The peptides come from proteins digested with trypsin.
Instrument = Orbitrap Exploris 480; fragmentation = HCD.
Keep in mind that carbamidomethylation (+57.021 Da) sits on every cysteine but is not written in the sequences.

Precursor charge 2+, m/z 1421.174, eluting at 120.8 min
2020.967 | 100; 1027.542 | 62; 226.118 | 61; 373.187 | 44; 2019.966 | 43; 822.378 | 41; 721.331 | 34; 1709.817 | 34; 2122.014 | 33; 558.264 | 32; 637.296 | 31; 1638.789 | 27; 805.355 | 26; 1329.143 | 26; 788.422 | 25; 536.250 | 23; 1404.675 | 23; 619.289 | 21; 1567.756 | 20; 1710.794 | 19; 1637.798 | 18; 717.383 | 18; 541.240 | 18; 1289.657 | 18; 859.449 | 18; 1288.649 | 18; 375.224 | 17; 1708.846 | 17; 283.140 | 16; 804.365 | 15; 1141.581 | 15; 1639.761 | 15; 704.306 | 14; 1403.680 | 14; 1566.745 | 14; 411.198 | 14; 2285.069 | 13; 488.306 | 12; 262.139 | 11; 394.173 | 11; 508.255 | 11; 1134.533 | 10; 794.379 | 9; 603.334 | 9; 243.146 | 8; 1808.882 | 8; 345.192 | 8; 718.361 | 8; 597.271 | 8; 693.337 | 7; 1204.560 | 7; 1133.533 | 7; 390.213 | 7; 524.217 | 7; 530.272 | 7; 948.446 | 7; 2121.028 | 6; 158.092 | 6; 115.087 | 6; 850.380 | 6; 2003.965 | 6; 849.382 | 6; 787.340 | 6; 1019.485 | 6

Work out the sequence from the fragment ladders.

Charge 2+ and m/z 1421.174 put the neutral mass of the precursor at 2840.333 Da.

Reading from the C-terminal end, the y series starts at water plus a proton (19.018):
y2 262.139: +243.121 = possibly D + K, or R + S
y3 375.224: +113.085 = L/I
y4 488.306: +113.082 = L/I
y5 603.334: +115.028 = D
y6 717.383: +114.049 = N
y7 788.422: +71.039 = A
y8 859.449: +71.027 = A
y10 1027.542: +168.093 = possibly A + P
y11 1141.581: +114.039 = N
y12 1288.649: +147.068 = F
y13 1403.680: +115.031 = D
y14 1566.745: +163.065 = Y
y15 1637.798: +71.053 = A
y16 1708.846: +71.048 = A
y? 2121.028: +412.182 = a gap that this step does not resolve
Difference between MH+ and the last y ion: 720.31 = a gap that this step does not resolve

b series, N-terminal residue first, counted from a proton (1.007):
b? 283.140: +282.133 = a gap that this step does not resolve
b? 411.198: +128.058 = Q
b? 558.264: +147.066 = F
b? 721.331: +163.067 = Y
b? 822.378: +101.047 = T
b? 1133.533: +311.155 = a gap that this step does not resolve
b? 1204.560: +71.027 = A

From these steps alone: (282.133 Da)QFYT(311.155 Da)AAYDFN(168.093 Da)AANDLL(243.121 Da). Any L could be I.

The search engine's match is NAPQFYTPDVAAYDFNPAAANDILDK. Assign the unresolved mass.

282.133 = NAP (calculated 282.133)
311.155 = PDV (calculated 311.148)
168.093 = PA (calculated 168.090)
243.121 = DK (calculated 243.122)
Peptide mass: 2840.329 Da (calculated).

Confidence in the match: almost certain
Peak labels: 262.139 y2 +DK, 375.224 y3 +L, 488.306 y4 +I, 603.334 y5 +D, 717.383 y6 +N, 788.422 y7 +A, 859.449 y8 +A, 1027.542 y10 +PA, 1141.581 y11 +N, 1288.649 y12 +F, 1403.680 y13 +D, 1566.745 y14 +Y, 1637.798 y15 +A, 1708.846 y16 +A, 2019.966 y19 +PDV, 2121.028 y20 +T, 283.140 b3 +NAP, 411.198 b4 +Q, 558.264 b5 +F, 721.331 b6 +Y, 822.378 b7 +T, 1133.533 b10 +PDV, 1204.560 b11 +A, 693.337 y13-H2O^2+, 394.173 b4-NH3, 541.240 b5-NH3, 704.306 b6-NH3, 804.365 b7-H2O, 805.355 b7-NH3, 158.092 a2, 530.272 a5, 794.379 a7, 226.118 internal PQ, 373.187 internal PQF, 536.250 internal PQFY, 637.296 internal PQFYT, 1289.657 y12 13C, 1404.675 y13 13C, 1567.756 y14 13C, 1638.789 y15 13C, 2020.967 y19 13C